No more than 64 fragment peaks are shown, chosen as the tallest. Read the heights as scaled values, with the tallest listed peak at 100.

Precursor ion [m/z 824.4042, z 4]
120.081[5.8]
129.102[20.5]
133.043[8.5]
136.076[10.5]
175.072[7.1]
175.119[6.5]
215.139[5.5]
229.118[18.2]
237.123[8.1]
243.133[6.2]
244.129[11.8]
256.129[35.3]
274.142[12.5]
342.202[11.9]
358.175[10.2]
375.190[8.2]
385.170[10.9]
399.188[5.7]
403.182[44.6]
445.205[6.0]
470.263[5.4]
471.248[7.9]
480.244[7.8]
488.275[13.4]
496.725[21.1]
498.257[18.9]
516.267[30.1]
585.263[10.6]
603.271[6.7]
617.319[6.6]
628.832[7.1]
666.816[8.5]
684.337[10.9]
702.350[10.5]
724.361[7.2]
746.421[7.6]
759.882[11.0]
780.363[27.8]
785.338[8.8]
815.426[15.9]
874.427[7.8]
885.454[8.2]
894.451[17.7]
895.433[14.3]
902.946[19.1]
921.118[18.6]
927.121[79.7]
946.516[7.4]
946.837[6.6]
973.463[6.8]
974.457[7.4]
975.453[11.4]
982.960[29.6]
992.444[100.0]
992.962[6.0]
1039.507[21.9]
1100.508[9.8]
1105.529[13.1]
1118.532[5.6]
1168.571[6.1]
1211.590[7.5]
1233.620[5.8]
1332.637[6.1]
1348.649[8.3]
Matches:
* SSVELPPYSGTVLC[+57.0215]GTQAVDKLPDGQEYQR	99%
Modified residues: carbamidomethylation on C14; Formula: C142H224N38O50S; Monoisotopic mass: 3293.5874 Da; Mass error: +0.1 ppm; Matched intensity: 72%; From protein: Ubiquitin carboxyl-terminal hydrolase 10 (USP10, Q14694); Residues: 27-56; Order not shown by the fragments: P6-Y8, S9-T11, T16-Q17, P23-D24, G25-Q29
Marked peaks: y(8) = 992.44; y(25)^3+ = 927.12; b(4) = 403.18; b(3)-H2O = 256.13; b(5) = 516.27; y(17)^2+ = 982.96; y(6) = 780.36; y(18)^2+ = 1039.51; y(8)^2+ = 496.73; y(16)^2+ = 902.95; b(5)-H2O = 498.26; VE internal = 229.12; a(5) = 488.28; y(9) = 1105.53; b(3) = 274.14; VEL internal = 342.20; DK internal = 244.13; y(13)^2+ = 759.88; b(4)-H2O = 385.17; imm(Y) = 136.08; PPY internal = 358.18; imm(C(cam)) = 133.04; y(11) = 1348.65; a(4) = 375.19; y(15)^2+ = 874.43; y(22)^2+ = 1211.59; y(17)-NH3^2+ = 974.46; y(12)^2+ = 724.36; b(2) = 175.07; y(10)^2+ = 617.32; y(1) = 175.12; EL internal = 243.13; y(24)-H2O^2+ = 1332.64; PPYS internal = 445.21; y(10) = 1233.62; b(11) = 1118.53; EL-CO internal = 215.14

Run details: Taxon: Homo sapiens. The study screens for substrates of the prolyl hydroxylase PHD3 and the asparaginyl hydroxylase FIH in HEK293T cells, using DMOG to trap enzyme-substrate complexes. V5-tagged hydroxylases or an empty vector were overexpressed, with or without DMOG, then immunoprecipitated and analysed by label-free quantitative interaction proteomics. The sample: strain: HEK293T; medium: DMEM with 10% fetal calf serum and 2 mM glutamine; method: Q Exactive, HCD, label-free. Enzymatic digestion was performed using trypsin. The spectra were recorded with HCD fragmentation.